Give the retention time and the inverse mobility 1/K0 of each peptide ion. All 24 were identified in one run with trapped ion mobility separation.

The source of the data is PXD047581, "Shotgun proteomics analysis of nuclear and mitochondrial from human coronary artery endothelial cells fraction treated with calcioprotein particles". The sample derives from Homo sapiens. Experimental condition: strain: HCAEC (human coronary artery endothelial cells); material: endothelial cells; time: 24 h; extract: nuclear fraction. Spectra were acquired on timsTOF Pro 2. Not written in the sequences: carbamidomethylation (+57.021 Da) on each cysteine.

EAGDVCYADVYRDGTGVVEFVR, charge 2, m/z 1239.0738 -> 1/K0 1.276, RT 39.8 min
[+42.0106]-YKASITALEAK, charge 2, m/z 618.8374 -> 1/K0 0.924, RT 23.9 min
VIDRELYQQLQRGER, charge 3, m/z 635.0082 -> 1/K0 0.878, RT 20.5 min
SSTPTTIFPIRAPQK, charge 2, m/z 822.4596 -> 1/K0 1.064, RT 27.9 min
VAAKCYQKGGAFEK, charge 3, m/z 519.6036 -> 1/K0 0.836, RT 8.9 min
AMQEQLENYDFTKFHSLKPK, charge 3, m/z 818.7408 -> 1/K0 1.032, RT 28.6 min
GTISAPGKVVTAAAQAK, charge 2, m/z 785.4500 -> 1/K0 1.142, RT 17.5 min
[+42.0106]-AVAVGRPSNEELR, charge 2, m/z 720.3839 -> 1/K0 1.000, RT 20.2 min
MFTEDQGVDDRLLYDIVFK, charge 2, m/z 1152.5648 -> 1/K0 1.266, RT 50.0 min
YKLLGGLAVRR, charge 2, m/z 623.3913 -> 1/K0 0.966, RT 19.6 min
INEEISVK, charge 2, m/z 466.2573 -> 1/K0 0.790, RT 14.3 min
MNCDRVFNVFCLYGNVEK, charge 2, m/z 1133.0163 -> 1/K0 1.242, RT 43.0 min
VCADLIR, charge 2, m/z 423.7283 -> 1/K0 0.805, RT 16.4 min
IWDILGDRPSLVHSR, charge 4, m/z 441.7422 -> 1/K0 0.775, RT 34.1 min
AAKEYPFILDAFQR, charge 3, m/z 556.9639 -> 1/K0 0.798, RT 41.0 min
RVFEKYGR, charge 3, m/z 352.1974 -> 1/K0 0.721, RT 8.0 min
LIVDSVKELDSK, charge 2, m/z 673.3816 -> 1/K0 0.991, RT 24.9 min
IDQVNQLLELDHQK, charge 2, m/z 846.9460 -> 1/K0 1.115, RT 31.3 min
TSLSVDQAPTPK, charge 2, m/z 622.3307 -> 1/K0 0.894, RT 17.1 min
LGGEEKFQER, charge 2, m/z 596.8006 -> 1/K0 0.940, RT 9.5 min
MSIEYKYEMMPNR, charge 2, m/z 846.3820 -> 1/K0 1.089, RT 25.8 min
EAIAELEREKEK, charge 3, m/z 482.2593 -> 1/K0 0.753, RT 10.8 min
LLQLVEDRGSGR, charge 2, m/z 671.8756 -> 1/K0 0.978, RT 18.9 min
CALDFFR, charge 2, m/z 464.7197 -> 1/K0 0.808, RT 33.6 min